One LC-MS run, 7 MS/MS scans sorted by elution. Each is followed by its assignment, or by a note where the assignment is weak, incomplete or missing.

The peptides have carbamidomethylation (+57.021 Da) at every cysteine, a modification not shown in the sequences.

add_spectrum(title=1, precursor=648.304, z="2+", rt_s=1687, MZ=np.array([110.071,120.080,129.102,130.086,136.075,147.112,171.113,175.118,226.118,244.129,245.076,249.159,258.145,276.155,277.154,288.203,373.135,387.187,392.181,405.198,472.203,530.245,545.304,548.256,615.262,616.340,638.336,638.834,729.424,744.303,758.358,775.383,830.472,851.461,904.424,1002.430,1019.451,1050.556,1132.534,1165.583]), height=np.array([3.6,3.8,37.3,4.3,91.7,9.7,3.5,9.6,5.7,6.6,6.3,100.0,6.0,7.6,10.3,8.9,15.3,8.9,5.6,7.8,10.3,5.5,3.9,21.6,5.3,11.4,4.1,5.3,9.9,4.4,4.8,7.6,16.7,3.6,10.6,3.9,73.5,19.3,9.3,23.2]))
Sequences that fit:
* YIDEQVE(me)EEK - 0.90
PTMs: methylation on E7 | Monoisotopic mass: 1294.5929 Da | Residues whose order the peaks leave open: Q5-V6
Peak labels:
  147.112 y1
  276.155 y2
  405.198 y3
  548.256 y4
  775.383 y6
  904.424 y7
  1019.451 y8
  1132.534 y9
  277.154 b2
  392.181 b3
  129.102 y1-H2O
  130.086 y1-NH3
  258.145 y2-H2O
  387.187 y3-H2O
  530.245 y4-H2O
  758.358 y6-NH3
  249.159 a2
  245.076 DE internal
  373.135 DEQ internal
  472.203 DEQV internal
  136.075 immonium Y

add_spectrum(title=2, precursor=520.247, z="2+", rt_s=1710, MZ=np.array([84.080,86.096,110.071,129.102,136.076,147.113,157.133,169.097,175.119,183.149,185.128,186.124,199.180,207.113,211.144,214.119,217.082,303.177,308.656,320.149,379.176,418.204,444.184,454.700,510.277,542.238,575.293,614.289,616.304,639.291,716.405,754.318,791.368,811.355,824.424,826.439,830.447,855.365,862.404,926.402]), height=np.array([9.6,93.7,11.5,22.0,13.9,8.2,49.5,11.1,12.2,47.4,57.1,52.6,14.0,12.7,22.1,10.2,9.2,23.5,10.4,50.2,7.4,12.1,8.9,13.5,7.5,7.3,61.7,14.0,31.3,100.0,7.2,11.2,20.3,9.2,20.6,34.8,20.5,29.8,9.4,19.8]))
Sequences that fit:
* IATDP(ox)FM(ox)GR - 0.60
Peak labels:
  175.119 y1
  379.176 y3
  639.291 y5
  320.149 y5^2
  754.318 y6
  855.365 y7
  926.402 y8
  185.128 b2
  575.293 y5-CH4SO
  791.368 y7-CH4SO
  862.404 y8-CH4SO
  454.700 y8-H2O^2
  157.133 a2
  217.082 TD internal
  86.096 immonium L/I

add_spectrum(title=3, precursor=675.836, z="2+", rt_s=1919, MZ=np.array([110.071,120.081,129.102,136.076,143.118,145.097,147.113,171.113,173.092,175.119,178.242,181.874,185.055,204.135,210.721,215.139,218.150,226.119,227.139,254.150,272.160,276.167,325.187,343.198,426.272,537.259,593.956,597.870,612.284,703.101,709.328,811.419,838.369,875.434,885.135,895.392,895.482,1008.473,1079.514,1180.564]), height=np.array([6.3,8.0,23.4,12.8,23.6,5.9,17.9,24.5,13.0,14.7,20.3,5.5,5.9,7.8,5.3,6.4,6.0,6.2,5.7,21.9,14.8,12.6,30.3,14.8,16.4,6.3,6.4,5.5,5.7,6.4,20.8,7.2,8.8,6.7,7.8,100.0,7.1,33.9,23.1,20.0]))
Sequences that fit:
* AVTAIGEW(kyn)NETR - 0.85
PTMs: oxidation to kynurenine on W8 | Monoisotopic mass: 1349.6575 Da | Residues whose order the peaks leave open: A1-V2, W8-E10
Peak labels:
  175.119 y1
  276.167 y2
  709.328 y5
  838.369 y6
  895.392 y7
  1008.473 y8
  1079.514 y9
  1180.564 y10
  171.113 b2
  272.160 b3
  343.198 b4
  254.150 b3-H2O
  325.187 b4-H2O
  143.118 a2
  145.097 TA-CO internal
  173.092 TA internal

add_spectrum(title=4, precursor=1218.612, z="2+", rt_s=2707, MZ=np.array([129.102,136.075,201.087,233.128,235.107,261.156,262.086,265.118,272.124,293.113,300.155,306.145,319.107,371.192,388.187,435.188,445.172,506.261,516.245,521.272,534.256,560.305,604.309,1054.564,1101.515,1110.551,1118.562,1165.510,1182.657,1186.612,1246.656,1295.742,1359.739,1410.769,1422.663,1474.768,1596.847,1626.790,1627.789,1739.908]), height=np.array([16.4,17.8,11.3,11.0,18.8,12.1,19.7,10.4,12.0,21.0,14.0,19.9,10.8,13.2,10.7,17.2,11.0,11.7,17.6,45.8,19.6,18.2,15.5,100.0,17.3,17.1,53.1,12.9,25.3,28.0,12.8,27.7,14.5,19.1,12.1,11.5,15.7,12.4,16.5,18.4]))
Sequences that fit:
* EYLAGVE(me)WDIKPGITVSM(ox)GGQR - 0.25
* EYLAGVE(me)WDIKP(ox)GITVSMGGQR - 0.10
The doubt is over which residue is modified.
Peak labels (top candidate):
  1118.562 y11
  1246.656 y12
  1359.739 y13
  1474.768 y14
  293.113 b2
  534.256 b5
  1054.564 y11-CH4SO
  1182.657 y12-CH4SO
  1295.742 y13-CH4SO
  1410.769 y14-CH4SO
  1596.847 y15-CH4SO
  1739.908 y16-CH4SO
  388.187 b3-H2O
  516.245 b5-H2O
  265.118 a2
  506.261 a5
  1186.612 precursor-CH4SO^2
  262.086 M(ox)GG internal
  300.155 GVE(me) internal
  371.192 AGVE(me) internal
  435.188 TVSM(ox) internal
  445.172 E(me)WD internal
  136.075 immonium Y

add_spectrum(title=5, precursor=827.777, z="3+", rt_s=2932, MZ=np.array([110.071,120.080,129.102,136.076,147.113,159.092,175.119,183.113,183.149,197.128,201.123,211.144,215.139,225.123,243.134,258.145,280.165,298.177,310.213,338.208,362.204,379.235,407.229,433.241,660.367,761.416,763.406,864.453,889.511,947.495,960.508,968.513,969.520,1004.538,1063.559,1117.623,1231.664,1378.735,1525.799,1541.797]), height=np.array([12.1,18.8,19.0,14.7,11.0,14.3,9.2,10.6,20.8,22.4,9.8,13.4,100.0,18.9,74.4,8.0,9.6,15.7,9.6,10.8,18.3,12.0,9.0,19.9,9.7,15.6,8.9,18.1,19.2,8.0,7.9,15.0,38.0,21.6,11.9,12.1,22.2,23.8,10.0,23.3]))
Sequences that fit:
* ELISTP(ox)ISVFFNIDKTNIASQK - 0.40
Peak labels:
  147.113 y1
  362.204 y3
  433.241 y4
  660.367 y6
  761.416 y7
  889.511 y8
  1004.538 y9
  1117.623 y10
  1231.664 y11
  1378.735 y12
  1525.799 y13
  763.406 y13^2
  969.520 y17^2
  1063.559 y19^2
  243.134 b2
  968.513 b17^2
  129.102 y1-H2O
  258.145 y2-NH3
  960.508 y17-H2O^2
  225.123 b2-H2O
  338.208 b3-H2O
  215.139 a2
  183.113 IS-H2O internal
  201.123 IS internal
  120.080 immonium F

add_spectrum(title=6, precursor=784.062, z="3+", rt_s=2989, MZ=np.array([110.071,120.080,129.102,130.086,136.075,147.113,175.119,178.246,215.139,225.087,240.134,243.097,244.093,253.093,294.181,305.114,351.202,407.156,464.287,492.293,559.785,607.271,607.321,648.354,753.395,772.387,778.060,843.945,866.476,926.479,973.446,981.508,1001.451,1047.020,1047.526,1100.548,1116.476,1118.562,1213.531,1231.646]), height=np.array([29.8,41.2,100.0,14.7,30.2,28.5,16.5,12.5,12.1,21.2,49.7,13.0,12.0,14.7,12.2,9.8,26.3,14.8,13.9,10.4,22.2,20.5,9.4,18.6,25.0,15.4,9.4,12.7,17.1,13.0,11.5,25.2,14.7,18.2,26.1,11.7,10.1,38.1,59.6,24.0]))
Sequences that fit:
* EKNEYVENILHDISW(ox)LGFK - 0.75
Peak labels:
  147.113 y1
  294.181 y2
  351.202 y3
  464.287 y4
  753.395 y6
  866.476 y7
  981.508 y8
  1118.562 y9
  559.785 y9^2
  1231.646 y10
  843.945 y14^2
  1047.020 y17^2
  129.102 y1-H2O
  130.086 y1-NH3
  1100.548 y9-H2O
  607.321 y10-H2O^2
  240.134 b2-H2O
  778.060 precursor-H2O^3
  244.093 NE internal
  253.093 HD internal
  407.156 NEY internal
  110.071 immonium H
  120.080 immonium F
  136.075 immonium Y
  1047.526 y17^2 13C

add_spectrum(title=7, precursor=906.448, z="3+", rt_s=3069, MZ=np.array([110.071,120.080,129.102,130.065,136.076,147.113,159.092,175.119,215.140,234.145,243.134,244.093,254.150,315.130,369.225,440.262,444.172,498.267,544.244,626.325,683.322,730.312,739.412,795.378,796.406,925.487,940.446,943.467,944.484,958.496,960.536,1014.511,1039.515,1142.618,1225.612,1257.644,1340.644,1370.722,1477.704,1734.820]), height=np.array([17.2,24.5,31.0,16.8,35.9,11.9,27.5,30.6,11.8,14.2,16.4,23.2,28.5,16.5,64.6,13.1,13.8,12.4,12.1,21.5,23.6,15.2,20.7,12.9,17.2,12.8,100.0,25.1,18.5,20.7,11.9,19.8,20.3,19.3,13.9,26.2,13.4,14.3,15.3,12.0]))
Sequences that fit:
* GTIENAANLVWAHDSVVPLADM(diox)FSK - 0.40
Peak labels:
  147.113 y1
  234.145 y2
  544.244 y4
  730.312 y6
  940.446 y8
  1039.515 y9
  1225.612 y11
  1340.644 y12
  1477.704 y13
  1734.820 y15
  129.102 y1-H2O
  254.150 b3-H2O
  315.130 ENA internal
  110.071 immonium H
  120.080 immonium F
  159.092 immonium W

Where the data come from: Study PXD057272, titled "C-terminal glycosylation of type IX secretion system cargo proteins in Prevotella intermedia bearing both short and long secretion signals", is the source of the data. The sample was obtained from Prevotella intermedia ATCC 25611 = DSM 20706. The sample: strain: ATCC 25611; medium: brain-heart infusion and tryptic soy broth with hemin, vitamin K and cysteine; time: 24 h growth. Peptides were produced with trypsin as the protease. The instrument in this experiment was Orbitrap Fusion Lumos.